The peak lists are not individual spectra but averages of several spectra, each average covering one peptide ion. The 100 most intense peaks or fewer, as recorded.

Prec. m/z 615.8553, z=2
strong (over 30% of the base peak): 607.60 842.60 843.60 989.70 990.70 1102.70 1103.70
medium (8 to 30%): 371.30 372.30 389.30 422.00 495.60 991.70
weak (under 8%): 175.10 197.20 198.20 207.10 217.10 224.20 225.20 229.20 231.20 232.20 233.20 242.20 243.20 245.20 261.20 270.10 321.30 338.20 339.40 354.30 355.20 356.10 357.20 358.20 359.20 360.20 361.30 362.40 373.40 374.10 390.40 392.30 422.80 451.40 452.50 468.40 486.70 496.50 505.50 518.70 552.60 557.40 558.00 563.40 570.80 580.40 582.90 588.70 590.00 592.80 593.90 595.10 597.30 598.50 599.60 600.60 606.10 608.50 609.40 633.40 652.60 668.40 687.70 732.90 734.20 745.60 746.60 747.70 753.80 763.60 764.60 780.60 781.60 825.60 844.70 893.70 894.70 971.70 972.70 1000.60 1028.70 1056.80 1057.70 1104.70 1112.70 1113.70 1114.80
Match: KIFPFFIYR
Certainty: 99%
PTMs: none | Calculated mass: 1229.6961 Da | Matched intensity: 79% | Cleavages seen: 8 of 8 | From protein: Submandibular gland secretory Glx-rich protein CB (Grpcb, P08462) | Protein positions: 220-228 | Taxon: Rattus norvegicus
Assignments: 224.20 (b2-H2O); 225.20 (b2-NH3); 242.20 (b2); 338.20 (y2); 361.30 (a3); 371.30 (b3-H2O); 389.30 (b3); 390.40 (b3 iso1); 422.00 (y6^2+); 451.40 (y3); 452.50 (y3 iso1); 495.60 (y7^2+); 598.50 (y4); 599.60 (y4 iso1); 745.60 (y5); 746.60 (y5 iso1); 842.60 (y6); 843.60 (y6 iso1); 893.70 (b7); 894.70 (b7 iso1); 989.70 (y7); 990.70 (y7 iso1); 1056.80 (b8); 1057.70 (b8 iso1); 1102.70 (y8); 1103.70 (y8 iso1)

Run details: The sample was obtained from Rattus norvegicus. The experiment used CID for fragmentation. Fragment tolerance: 0.5 m/z.